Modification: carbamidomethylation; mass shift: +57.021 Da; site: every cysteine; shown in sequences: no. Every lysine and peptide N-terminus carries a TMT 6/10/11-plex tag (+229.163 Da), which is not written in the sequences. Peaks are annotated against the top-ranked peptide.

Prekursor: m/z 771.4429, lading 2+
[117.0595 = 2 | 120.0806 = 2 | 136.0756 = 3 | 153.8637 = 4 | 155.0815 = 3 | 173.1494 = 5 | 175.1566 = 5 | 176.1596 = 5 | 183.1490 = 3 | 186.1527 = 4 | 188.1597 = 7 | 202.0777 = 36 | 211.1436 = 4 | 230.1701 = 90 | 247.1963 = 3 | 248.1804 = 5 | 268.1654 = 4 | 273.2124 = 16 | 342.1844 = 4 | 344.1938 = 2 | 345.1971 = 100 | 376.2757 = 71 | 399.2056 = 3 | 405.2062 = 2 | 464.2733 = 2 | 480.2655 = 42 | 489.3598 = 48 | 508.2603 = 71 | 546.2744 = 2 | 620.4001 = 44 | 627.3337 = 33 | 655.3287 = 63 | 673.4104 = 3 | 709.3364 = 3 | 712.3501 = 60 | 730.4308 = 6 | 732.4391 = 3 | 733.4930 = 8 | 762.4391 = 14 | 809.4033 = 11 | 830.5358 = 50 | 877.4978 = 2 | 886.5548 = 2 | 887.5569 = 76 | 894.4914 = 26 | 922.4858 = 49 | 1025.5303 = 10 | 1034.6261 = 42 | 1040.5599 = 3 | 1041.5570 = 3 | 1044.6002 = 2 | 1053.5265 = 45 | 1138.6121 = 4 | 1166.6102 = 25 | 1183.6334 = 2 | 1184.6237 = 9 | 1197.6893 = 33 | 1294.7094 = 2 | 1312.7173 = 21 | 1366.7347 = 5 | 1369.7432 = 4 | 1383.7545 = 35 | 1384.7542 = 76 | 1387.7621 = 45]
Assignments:
| m/z | ion |
|---|---|
| 376.2757 | y1 +K |
| 489.3598 | y2 +L |
| 620.4001 | y3 +M |
| 830.5358 | y5 +PL |
| 887.5569 | y6 +G |
| 1034.6261 | y7 +F |
| 1197.6893 | y8 +Y |
| 345.1971 | b1 +D |
| 508.2603 | b2 +Y |
| 655.3287 | b3 +F |
| 712.3501 | b4 +G |
| 809.4033 | b5 +P |
| 922.4858 | b6 +L |
| 1053.5265 | b7 +M |
| 1166.6102 | b8 +L |
| 480.2655 | a2 |
| 627.3337 | a3 |
| 894.4914 | a6 |
| 1025.5303 | a7 |
| 1138.6121 | a8 |
| 762.4391 | precursor-18^2+ |
| 155.0815 | GP internal |
| 183.1490 | PL-28 internal |
| 211.1436 | PL internal |
| 268.1654 | GPL internal |
| 342.1844 | PLM internal |
| 399.2056 | GPLM internal |
| 120.0806 | F immonium |
| 136.0756 | Y immonium |
| 230.1701 | cleaved tag |
Best candidate: DYFGPLMLK (firm)
Mods: only the fixed ones; Error: -1.1 ppm; Backbone bonds with an ion: 8 of 8; Measured neutral mass: 1540.871 Da; Order not fixed by the main ion series: none

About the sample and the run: The sample originates from Chryseobacterium sp. P567. Experimental condition: strain: WX1; material: cells; time: 24 h; medium: doxycycline degradation medium. Proteins were proteolysed with trypsin. Data were collected with HCD fragmentation on Orbitrap Exploris 480.